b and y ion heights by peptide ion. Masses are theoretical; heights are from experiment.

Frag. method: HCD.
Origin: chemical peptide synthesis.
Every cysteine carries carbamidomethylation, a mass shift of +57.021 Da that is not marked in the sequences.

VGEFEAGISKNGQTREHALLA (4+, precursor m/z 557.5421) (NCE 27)
{157.0972, 25} <b2>|{203.1390, 28} <y2>|
{286.1397, 11} <b3>|{316.2231, 2} <y3>|
{433.2082, 2} <b4>|{475.5917, 1} <y13³⁺>|
{525.6022, 1} <b15³⁺>|{532.2935, 2} <y15³⁺>|
{548.2989, 2} <y10²⁺>|{555.9725, 6} <y16³⁺>|
{598.9868, 9} <y17³⁺>|{614.3027, 16} <b17³⁺>|
{637.9818, 36} <b18³⁺>|{648.0095, 30} <y18³⁺>|
{669.3679, 2} <y12²⁺>|{675.6765, 19} <b19³⁺>|
{690.3093, 1} <b7>|{691.0237, 23} <y19³⁺>|
{710.0309, 100} <y20³⁺>|{712.8839, 10} <y13²⁺>|
{713.3712, 9} <b20³⁺>|{769.4259, 3} <y14²⁺>|
{787.8997, 1} <b15²⁺>|{797.9366, 14} <y15²⁺>|
{833.4552, 13} <y16²⁺>|{897.9765, 8} <y17²⁺>|
{920.9504, 2} <b17²⁺>|{956.4690, 7} <b18²⁺>|
{971.5107, 3} <y18²⁺>|{1013.0110, 1} <b19²⁺>

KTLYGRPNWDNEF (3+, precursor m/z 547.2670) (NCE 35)
{166.0863, 100} <y1>|{230.1499, 8} <b2>|
{295.1288, 1} <y2>|{343.2340, 3} <b3>|
{360.2136, 3} <b6²⁺>|{408.7400, 1} <b7²⁺>|
{465.7614, 9} <b8²⁺>|{506.2973, 1} <b4>|
{558.8011, 4} <b9²⁺>|{563.3188, 1} <b5>|
{616.3146, 11} <b10²⁺>|{673.3360, 11} <b11²⁺>|
{719.4199, 2} <b6>|{737.8573, 5} <b12²⁺>|
{930.5156, 1} <b8>|{1134.4963, 1} <y9>|
{1231.6218, 1} <b10>

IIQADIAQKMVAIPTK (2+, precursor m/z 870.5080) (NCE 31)
{147.1128, 11} <y1>|{227.1754, 8} <b2>|
{248.1605, 8} <y2>|{345.2133, 100} <y3>|
{355.2340, 16} <b3>|{458.2973, 9} <y4>|
{491.2900, 3} <b9²⁺>|{529.3344, 7} <y5>|
{541.2980, 17} <b5>|{556.8102, 2} <b10²⁺>|
{628.4028, 3} <y6>|{654.3821, 11} <b6>|
{725.4192, 6} <b7>|{757.4240, 13} <y14²⁺>|
{759.4433, 7} <y7>|{813.9660, 8} <y15²⁺>|
{853.4778, 2} <b8>|{887.5383, 3} <y8>|
{1015.5969, 3} <y9>|{1086.6340, 14} <y10>|
{1112.6133, 6} <b10>|{1199.7180, 8} <y11>|
{1211.6816, 2} <b11>|{1282.7188, 10} <b12>|
{1314.7450, 7} <y12>|{1385.7821, 8} <y13>|
{1395.8029, 8} <b13>